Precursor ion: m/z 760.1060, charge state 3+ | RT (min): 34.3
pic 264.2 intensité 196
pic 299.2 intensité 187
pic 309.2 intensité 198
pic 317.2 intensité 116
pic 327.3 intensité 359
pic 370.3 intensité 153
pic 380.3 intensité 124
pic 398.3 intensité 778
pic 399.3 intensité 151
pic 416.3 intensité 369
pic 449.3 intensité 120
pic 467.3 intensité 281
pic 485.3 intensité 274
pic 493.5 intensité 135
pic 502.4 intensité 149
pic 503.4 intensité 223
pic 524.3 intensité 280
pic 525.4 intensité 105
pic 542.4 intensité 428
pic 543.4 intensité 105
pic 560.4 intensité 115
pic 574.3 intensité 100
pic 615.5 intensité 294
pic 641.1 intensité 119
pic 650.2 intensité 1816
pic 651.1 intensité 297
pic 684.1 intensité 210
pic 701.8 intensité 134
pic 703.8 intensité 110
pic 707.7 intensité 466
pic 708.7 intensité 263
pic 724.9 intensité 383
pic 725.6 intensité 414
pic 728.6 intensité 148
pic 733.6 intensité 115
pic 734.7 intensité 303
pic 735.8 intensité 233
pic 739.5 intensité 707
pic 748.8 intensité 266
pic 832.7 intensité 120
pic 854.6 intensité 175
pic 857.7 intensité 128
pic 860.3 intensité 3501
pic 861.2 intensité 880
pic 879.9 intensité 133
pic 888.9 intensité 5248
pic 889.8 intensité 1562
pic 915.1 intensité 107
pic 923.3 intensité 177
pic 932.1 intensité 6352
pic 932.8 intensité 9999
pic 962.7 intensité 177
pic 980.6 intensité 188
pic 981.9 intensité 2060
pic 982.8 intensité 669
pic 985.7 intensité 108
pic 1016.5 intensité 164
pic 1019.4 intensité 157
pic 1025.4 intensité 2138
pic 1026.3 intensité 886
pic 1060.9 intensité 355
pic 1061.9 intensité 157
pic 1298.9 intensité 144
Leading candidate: TGASVSGPIPLPTDKEIITILR (prob. 99%)
Molecular formula: C102H176N26O32
Precursor error: +0.8 ppm
Matched intensity: 52%
Cleavages seen: 8 of 21
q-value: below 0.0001
Source protein: Small ribosomal subunit protein uS10 (rpsJ, A0AAC9QT46)
Position in protein: 32-53
Organism: Eubacterium limosum
Stretches of unproven order: T1-G2, P8-L11, P12-I17, I18-R22
Explained peaks: 398.3 is b5-H2O, 399.3 is b5-H2O 13C, 416.3 is b5, 503.4 is b6, 542.4 is b7-H2O, 543.4 is b7-H2O 13C, 615.5 is y5, 650.2 is y11 2+, 707.7 is y20 3+, 860.3 is y15 2+, 888.9 is y16 2+ or b18 2+, 932.1 is y17 2+, 981.9 is y18 2+, 1025.4 is y19 2+, 1060.9 is y20 2+

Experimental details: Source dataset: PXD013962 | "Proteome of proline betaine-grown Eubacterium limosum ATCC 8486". organism=Eubacterium limosum. Proteolysis was carried out with trypsin. Data were collected on Orbitrap Fusion. Fragment tolerance: 0.5 m/z.